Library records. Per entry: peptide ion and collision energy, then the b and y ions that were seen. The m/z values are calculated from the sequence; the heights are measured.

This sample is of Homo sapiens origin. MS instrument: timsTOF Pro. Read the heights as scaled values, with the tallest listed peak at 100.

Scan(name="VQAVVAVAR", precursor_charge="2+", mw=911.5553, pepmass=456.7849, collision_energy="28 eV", MZ=np.array([228.134, 299.171, 345.224, 398.240, 416.262, 497.308, 515.330, 614.398, 667.414, 685.436, 813.494]), intensity=np.array([35, 31, 23, 19, 30, 21, 55, 36, 12, 100, 23]), ion=["b2", "b3", "y3", "b4", "y4", "b5", "y5", "y6", "b7", "y7", "y8"])

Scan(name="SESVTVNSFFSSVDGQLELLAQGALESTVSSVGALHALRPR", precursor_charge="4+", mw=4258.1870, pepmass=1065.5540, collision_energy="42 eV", MZ=np.array([304.114, 504.230, 588.852, 603.298, 717.341, 749.453, 775.942, 840.463, 897.005, 932.524, 951.442, 961.034, 1025.064, 1060.582, 1117.124, 1173.666, 1294.730]), intensity=np.array([17, 70, 67, 35, 60, 35, 70, 100, 80, 70, 83, 87, 76, 85, 86, 34, 70]), ion=["b3", "b5", "y11²⁺", "b6", "b7", "y6", "y15²⁺", "y16²⁺", "y17²⁺", "y18²⁺", "b9", "y19²⁺", "y20²⁺", "y21²⁺", "y22²⁺", "y23²⁺", "y25²⁺"])

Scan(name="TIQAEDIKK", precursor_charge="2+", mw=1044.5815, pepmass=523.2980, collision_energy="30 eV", MZ=np.array([275.208, 503.319, 632.361, 703.398, 831.457, 944.541]), intensity=np.array([63, 45, 13, 18, 100, 38]), ion=["y2", "y4", "y5", "y6", "y7", "y8"])

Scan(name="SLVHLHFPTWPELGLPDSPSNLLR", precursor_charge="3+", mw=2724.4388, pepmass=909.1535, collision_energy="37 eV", MZ=np.array([499.767, 550.335, 556.309, 602.362, 658.351, 687.394, 699.415, 722.872, 754.409, 779.414, 786.447, 807.925, 834.462, 864.467, 931.515, 998.527, 1020.033, 1168.632, 1218.642, 1219.629, 1281.716]), intensity=np.array([58, 77, 38, 76, 50, 67, 35, 89, 66, 36, 40, 74, 34, 100, 73, 86, 35, 53, 32, 46, 40]), ion=["y9²⁺", "b5", "y10²⁺", "y5", "b11²⁺", "b6", "y6", "b12²⁺", "y14²⁺", "b13²⁺", "y7", "b14²⁺", "b7", "b15²⁺", "b8", "y9", "y18²⁺", "y11", "b10", "b22²⁺", "y12"])

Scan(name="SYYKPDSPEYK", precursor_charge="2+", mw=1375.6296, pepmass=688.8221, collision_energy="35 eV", MZ=np.array([310.176, 414.166, 536.271, 623.304, 738.330, 835.383, 841.373, 963.478, 1067.468, 1126.542]), intensity=np.array([25, 100, 54, 91, 30, 52, 78, 48, 44, 65]), ion=["y2", "b3", "y4", "y5", "y6", "y7", "b7", "y8", "b9", "y9"])